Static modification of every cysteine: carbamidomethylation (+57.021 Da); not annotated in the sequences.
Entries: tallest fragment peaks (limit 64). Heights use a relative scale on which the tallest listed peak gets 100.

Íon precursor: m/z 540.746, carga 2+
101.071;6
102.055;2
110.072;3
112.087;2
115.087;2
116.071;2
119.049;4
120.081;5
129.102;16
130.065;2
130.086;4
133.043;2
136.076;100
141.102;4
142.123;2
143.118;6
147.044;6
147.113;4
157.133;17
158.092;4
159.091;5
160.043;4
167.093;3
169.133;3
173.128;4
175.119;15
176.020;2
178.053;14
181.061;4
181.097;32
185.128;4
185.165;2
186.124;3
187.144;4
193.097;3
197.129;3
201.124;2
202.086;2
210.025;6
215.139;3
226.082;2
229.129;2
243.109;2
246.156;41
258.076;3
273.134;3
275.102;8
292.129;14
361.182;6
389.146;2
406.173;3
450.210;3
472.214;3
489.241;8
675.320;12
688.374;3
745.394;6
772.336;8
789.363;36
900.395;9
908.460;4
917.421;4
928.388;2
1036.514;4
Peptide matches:
* YQNWQDAR (confident, 99%)
Elemental formula: C47H65N15O15; Intensity explained: 59%; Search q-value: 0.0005
Ion assignments:
101.071;6 "Imm-Q"
102.055;2 "n/a"
110.072;3 "n/a"
112.087;2 "Imm-R-NH3"
115.087;2 "n/a"
116.071;2 "n/a"
119.049;4 "n/a"
120.081;5 "n/a"
129.102;16 "n/a"
130.065;2 "n/a"
130.086;4 "n/a"
133.043;2 "n/a"
136.076;100 "Imm-Y"
141.102;4 "n/a"
142.123;2 "n/a"
143.118;6 "n/a"
147.044;6 "n/a"
147.113;4 "n/a"
157.133;17 "n/a"
158.092;4 "y1-NH3"
159.091;5 "Imm-W"
160.043;4 "n/a"
167.093;3 "n/a"
169.133;3 "n/a"
173.128;4 "n/a"
175.119;15 "y1"
176.020;2 "n/a"
178.053;14 "n/a"
181.061;4 "n/a"
181.097;32 "n/a"
185.128;4 "n/a"
185.165;2 "n/a"
186.124;3 "n/a"
187.144;4 "n/a"
193.097;3 "n/a"
197.129;3 "n/a"
201.124;2 "n/a"
202.086;2 "n/a"
210.025;6 "n/a"
215.139;3 "n/a"
226.082;2 "n/a"
229.129;2 "y2-NH3"
243.109;2 "int(QN)"
246.156;41 "y2"
258.076;3 "n/a"
273.134;3 "n/a"
275.102;8 "b2-NH3"
292.129;14 "b2"
361.182;6 "y3"
389.146;2 "b3-NH3"
406.173;3 "b3"
450.210;3 "y7-H2O++"
472.214;3 "y4-NH3"
489.241;8 "y4"
675.320;12 "y5"
688.374;3 "n/a"
745.394;6 "n/a"
772.336;8 "y6-NH3"
789.363;36 "y6"
900.395;9 "y7-NH3"
908.460;4 "n/a"
917.421;4 "y7"
928.388;2 "n/a"
1036.514;4 "n/a"

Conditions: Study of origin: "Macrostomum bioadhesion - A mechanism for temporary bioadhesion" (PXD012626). The material is from Macrostomum lignano. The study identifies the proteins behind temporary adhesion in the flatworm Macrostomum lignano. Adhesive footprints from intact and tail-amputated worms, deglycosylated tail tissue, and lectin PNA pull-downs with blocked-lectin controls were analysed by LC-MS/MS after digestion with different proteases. Conditions of this sample: strain: DV1; material: adhesive footprints. The digesting enzyme was trypsin. Spectra from Q Exactive, fragmentation method HCD.